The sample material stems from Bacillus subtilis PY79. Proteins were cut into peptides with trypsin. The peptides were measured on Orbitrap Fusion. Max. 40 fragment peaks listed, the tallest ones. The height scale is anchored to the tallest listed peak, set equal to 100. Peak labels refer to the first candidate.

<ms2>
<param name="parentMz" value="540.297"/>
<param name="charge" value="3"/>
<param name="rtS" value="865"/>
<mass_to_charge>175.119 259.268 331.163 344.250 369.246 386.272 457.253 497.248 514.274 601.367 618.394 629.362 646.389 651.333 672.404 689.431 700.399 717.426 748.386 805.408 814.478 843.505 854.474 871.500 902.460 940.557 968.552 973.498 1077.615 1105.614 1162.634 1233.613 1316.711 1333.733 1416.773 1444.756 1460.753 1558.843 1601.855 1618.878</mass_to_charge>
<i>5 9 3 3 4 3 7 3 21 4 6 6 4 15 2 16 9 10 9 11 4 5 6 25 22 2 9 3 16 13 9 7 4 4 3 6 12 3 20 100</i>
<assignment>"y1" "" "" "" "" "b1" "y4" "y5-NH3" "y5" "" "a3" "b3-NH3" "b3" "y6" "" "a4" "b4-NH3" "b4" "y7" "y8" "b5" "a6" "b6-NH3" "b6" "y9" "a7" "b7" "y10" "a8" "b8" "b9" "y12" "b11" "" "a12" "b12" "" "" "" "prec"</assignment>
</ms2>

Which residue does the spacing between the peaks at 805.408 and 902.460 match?
With a residue mass of 97.053, proline (P) matches the gap of 97.052.

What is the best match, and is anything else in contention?
[TMT6plex]-RPYAPGPHGPGQR (high, 99%)